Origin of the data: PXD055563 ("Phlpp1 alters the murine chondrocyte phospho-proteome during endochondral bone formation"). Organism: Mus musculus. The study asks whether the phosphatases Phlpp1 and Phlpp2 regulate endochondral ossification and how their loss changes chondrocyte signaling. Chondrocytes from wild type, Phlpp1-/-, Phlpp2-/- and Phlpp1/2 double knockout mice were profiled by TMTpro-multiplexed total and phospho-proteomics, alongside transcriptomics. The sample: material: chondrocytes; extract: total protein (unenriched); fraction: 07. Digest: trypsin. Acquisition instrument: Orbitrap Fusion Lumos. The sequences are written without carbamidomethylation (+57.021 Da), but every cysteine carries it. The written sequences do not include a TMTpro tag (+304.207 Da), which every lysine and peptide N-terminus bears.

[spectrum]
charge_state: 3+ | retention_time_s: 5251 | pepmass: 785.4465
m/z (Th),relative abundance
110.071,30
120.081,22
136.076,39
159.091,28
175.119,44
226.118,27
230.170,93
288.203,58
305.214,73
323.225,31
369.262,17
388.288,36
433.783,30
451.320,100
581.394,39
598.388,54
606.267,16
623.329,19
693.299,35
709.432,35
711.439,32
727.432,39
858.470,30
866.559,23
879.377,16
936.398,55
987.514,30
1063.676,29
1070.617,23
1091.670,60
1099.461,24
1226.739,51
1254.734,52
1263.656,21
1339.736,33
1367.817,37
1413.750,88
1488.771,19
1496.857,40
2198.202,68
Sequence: KEPQYLEMEFK, probability 99%
PTMs: only the fixed ones
Elemental formula: C90[13C]21H175N17[15N]6O29S
Precursor mass error: +0.1 ppm
Share of listed intensity explained: 51%
Bonds covered: 9 of 10
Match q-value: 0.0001
From protein: Integrator complex subunit 1 (Ints1, Q6P4S8)
Residues: 526-536
Taxon: Mus musculus
Measured neutral mass: 2353.318 Da
Stretches of unproven order: P3-Q4
Peak labels:
F immonium 120.081
Y immonium 136.076
int(PQ) 226.118
cleaved tag 305.214
b1^2 369.262
b2^2 433.783
y1 451.320
y2 598.388
y7-H2O^2 623.329
y3 727.432
y4 858.470
b2 866.559
y5 987.514
a4 1063.676
b4 1091.670
a5 1226.739
b5 1254.734
y7 1263.656
b6 1367.817
y9 1488.771
b7 1496.857